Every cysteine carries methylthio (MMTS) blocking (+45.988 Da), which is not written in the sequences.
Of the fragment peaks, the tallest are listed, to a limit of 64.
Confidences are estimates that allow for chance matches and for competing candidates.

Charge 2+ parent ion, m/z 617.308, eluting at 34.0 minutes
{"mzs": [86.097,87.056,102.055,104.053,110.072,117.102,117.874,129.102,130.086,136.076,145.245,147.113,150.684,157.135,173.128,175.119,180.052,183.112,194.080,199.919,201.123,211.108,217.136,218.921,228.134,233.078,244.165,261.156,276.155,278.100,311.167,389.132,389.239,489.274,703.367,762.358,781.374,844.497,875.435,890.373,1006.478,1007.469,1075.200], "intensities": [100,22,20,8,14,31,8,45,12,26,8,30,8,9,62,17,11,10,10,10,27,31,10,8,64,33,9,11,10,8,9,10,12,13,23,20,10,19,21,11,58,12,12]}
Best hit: VQMIEEDLEK, probability 99%
Modifications: none; Chemical formula: C52H88N12O20S; Calculated monoisotopic mass: 1232.5959 Da; Bonds covered: 6 of 9; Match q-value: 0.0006; Protein match: Tropomyosin-1 isoform X1 (LOC103507752, A0A1S4EA30); Location: 92-101; Protein's organism: Diaphorina citri; Residues whose order the peaks leave open: V1-Q2, E5-D7
Fragment matches:
y1: 147.113
y2: 276.155
y3: 389.239
y6: 762.358
y7: 875.435
y8: 1006.478
b2: 228.134
y1-H2O: 129.102
y1-NH3: 130.086
b2-NH3: 211.108
immonium L/I: 86.097
immonium E: 102.055
immonium M: 104.053

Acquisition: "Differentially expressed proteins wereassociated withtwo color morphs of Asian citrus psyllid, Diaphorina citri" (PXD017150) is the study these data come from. The sample derives from Diaphorina citri. The study compares protein profiles of blue and non-blue (gray and yellow) color morphs of the Asian citrus psyllid, which differ in flight capacity and in how efficiently they transmit the Huanglongbing-associated bacterium. It also asks how infection with that bacterium changes the abundance of immunity-related proteins in each morph. The proteins had been digested by trypsin. Data acquired on Q Exactive.